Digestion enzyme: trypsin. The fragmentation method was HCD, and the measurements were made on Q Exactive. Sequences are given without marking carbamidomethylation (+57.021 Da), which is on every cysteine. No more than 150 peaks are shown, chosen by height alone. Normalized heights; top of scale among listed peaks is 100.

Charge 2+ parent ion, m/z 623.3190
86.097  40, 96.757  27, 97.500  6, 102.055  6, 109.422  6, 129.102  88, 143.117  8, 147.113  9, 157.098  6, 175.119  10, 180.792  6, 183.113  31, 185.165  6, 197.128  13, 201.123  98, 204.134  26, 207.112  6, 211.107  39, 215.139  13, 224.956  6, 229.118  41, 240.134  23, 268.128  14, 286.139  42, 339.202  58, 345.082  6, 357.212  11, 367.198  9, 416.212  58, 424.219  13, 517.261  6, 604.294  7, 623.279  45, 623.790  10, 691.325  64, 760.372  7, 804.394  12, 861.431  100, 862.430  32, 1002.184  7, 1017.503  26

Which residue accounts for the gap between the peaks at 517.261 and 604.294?
That is a gap of 87.033, so it matches serine (S) (residue mass 87.032).

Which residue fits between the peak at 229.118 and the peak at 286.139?
The spacing of 57.021 matches glycine (G), whose residue mass is 57.021.

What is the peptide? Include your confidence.
EVGVGISSTPDGK (99%)

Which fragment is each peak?
y9 = 861.43; a2 = 201.12; y1-H2O = 129.10; y7 = 691.33; y4 = 416.21; b3 = 286.14; b2 = 229.12; L/I immonium = 86.10; b2-H2O = 211.11; y9 13C = 862.43; y2 = 204.13; b3-H2O = 268.13; b5-H2O = 424.22; int. VGIS = 357.21; y1 = 147.11; b4-H2O = 367.20; y6 = 604.29; y5 = 517.26; a1 = 102.06; int. VG = 157.10